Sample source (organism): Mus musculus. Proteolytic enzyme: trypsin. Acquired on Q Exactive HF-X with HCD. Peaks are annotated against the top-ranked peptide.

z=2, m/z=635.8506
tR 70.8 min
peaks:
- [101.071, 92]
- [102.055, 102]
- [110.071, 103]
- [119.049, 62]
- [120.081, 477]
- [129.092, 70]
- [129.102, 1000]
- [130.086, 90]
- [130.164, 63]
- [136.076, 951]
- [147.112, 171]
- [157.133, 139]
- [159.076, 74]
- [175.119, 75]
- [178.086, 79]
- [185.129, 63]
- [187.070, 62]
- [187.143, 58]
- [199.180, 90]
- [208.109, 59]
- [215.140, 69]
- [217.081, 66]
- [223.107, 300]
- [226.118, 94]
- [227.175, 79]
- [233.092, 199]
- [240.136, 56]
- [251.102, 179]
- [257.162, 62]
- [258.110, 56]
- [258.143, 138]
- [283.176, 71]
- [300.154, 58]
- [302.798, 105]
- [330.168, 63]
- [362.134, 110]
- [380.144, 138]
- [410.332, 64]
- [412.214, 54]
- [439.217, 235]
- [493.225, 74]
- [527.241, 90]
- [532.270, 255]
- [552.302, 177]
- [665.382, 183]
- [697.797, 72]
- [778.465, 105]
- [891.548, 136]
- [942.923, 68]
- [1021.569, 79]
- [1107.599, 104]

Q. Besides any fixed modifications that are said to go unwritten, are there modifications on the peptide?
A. Negative.

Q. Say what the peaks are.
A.
* 147.112 = y(1) +K
* 439.217 = y(3) +YE
* 552.302 = y(4) +L
* 665.382 = y(5) +I
* 778.465 = y(6) +I
* 891.548 = y(7) +L
* 251.102 = b(2) +YS
* 380.144 = b(3) +E
* 493.225 = b(4) +L
* 129.102 = y(1)-H2O
* 130.086 = y(1)-NH3
* 258.143 = y(2)-H2O
* 233.092 = b(2)-H2O
* 362.134 = b(3)-H2O
* 223.107 = a(2)
* 199.180 = internal LI-CO
* 217.081 = internal SE
* 227.175 = internal LI
* 102.055 = immonium E
* 136.076 = immonium Y

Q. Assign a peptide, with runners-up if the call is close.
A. YSELIILYEK [99%]

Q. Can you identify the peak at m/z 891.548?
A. At m/z 891.548: y(7), corresponding to the last 7 residues (LIILYEK), charge 1+.

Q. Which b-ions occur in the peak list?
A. b2, b3 and b4.